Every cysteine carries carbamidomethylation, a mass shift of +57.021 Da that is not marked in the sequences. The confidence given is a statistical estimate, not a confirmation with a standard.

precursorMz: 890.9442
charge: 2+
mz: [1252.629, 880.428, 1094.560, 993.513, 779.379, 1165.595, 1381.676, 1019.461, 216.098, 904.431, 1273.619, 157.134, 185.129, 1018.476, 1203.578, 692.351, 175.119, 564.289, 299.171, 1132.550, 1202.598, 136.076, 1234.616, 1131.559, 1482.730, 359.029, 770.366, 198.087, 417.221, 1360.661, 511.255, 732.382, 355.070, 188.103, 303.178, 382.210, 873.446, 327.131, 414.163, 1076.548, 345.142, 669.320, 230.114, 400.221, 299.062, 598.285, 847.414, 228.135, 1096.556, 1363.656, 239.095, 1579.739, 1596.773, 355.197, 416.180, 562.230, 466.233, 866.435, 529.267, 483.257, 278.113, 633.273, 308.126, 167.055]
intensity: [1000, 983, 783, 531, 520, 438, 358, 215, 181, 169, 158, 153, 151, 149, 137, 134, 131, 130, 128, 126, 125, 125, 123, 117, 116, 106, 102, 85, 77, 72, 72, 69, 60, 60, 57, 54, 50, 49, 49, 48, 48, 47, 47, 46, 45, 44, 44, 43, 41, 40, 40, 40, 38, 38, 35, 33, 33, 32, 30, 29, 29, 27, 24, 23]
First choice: ALNTESATLTSQFNQR, 99%
Chemical formula: C74H121N23O28
Monoisotopic mass: 1779.8751 Da
Intensity explained: 75%
Bonds covered: 14 of 15
Source protein: Dipeptidyl carboxypeptidase (dcp, A0A7H8UHB5)
Organism: Enterobacter cloacae
Assignments:
y11+	1252.629
y7+	880.428
y9+	1094.560
y8+	993.513
y6+	779.379
y10+	1165.595
y12+	1381.676
internal NT	216.098
a2+	157.134
b2+	185.129
y5+	692.351
y1+	175.119
y4+	564.289
b3+	299.171
y11-H2O+	1234.616
y13+	1482.730
b8-H2O+	770.366
internal NT-H2O	198.087
y3+	417.221
b5-H2O+	511.255
internal NT-CO	188.103
y2+	303.178
b4-H2O+	382.210
internal NTE-H2O	327.131
y9-H2O+	1076.548
internal NTE	345.142
b7-H2O+	669.320
b4+	400.221
b6-H2O+	598.285
internal LN	228.135
y12-H2O+	1363.656
y14-NH3+	1579.739
y14+	1596.773
b5+	529.267

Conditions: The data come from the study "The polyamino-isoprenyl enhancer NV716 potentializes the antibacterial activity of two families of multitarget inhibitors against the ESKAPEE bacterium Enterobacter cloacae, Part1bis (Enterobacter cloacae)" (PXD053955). The sample was sourced from Enterobacter cloacae. The peptides result from digestion with trypsin. Instrument for these spectra: Q Exactive Plus. These are deconvoluted peaks, so an ion of higher charge, the precursor included, can appear at its 1+ m/z.